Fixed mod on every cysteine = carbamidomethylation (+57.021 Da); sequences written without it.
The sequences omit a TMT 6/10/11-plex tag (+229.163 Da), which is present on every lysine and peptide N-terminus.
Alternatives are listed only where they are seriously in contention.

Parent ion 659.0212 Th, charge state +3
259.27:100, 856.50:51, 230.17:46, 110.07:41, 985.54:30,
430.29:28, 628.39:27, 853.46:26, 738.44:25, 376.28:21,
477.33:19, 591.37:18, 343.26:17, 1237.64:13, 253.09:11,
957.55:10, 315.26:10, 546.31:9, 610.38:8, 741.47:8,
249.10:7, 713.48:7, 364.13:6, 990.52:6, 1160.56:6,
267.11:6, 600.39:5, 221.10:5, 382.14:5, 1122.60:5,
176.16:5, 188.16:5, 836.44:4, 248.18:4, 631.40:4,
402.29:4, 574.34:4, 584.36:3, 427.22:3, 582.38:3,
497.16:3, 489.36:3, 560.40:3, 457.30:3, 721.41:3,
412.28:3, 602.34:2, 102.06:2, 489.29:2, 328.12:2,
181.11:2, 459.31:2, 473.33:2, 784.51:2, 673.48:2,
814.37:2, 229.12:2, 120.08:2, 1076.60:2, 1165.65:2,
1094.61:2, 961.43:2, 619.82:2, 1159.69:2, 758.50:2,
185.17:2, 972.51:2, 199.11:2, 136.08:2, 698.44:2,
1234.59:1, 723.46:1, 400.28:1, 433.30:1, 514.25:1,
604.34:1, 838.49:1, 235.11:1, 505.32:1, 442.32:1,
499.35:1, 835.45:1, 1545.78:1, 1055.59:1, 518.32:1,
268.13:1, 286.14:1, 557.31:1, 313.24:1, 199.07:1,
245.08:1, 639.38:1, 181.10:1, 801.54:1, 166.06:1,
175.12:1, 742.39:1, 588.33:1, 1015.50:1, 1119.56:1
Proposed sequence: LSPTIDEHDFNTK - 0.99
Elemental formula: C82[13C]8H141N19[15N]2O28
Theoretical neutral mass: 1974.0464 Da
Mass error: -2.3 ppm
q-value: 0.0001
Protein: Translation initiation factor IF-3 (infC, P55872)
Location: 91-103
Taxon: Bacillus subtilis
Precursor neutral mass: 1974.042 Da
Stretches of unproven order: P3-T4
Peak assignments:
102.06 immonium E
110.07 immonium H
120.08 immonium F
181.10 int(PT-H2O)
199.11 int(PT)
229.12 int(ID)
230.17 whole tag
245.08 int(DE)
249.10 int(EH-H2O)
253.09 int(HD)
267.11 int(EH)
268.13 int(SPT-H2O)
286.14 int(SPT)
315.26 a1
343.26 b1
364.13 int(DEH-H2O)
376.28 y1
382.14 int(DEH)
402.29 a2
412.28 b2-H2O
427.22 int(PTID)
430.29 b2
459.31 y2-H2O
477.33 y2
497.16 int(DEHD)
499.35 a3
574.34 y3-NH3
591.37 y3
600.39 a4
610.38 b4-H2O
628.39 b4
713.48 a5
721.41 y4-NH3
723.46 b5-H2O
738.44 y4
741.47 b5
835.45 y5-H2O
836.44 y5-NH3
838.49 b6-H2O
853.46 y5
856.50 b6
957.55 a7
972.51 y6-H2O
985.54 b7
990.52 y6
1094.61 a8
1119.56 y7
1122.60 b8
1234.59 y8
1237.64 b9
1545.78 y11

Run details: Organism(s): Bacillus subtilis PY79. Recorded for this sample: strain: PY79; material: mature spores; extract: high pH reversed-phase peptide fraction; fraction: 4. Peptides were generated by digestion with trypsin. MS/MS acquired on Orbitrap Fusion.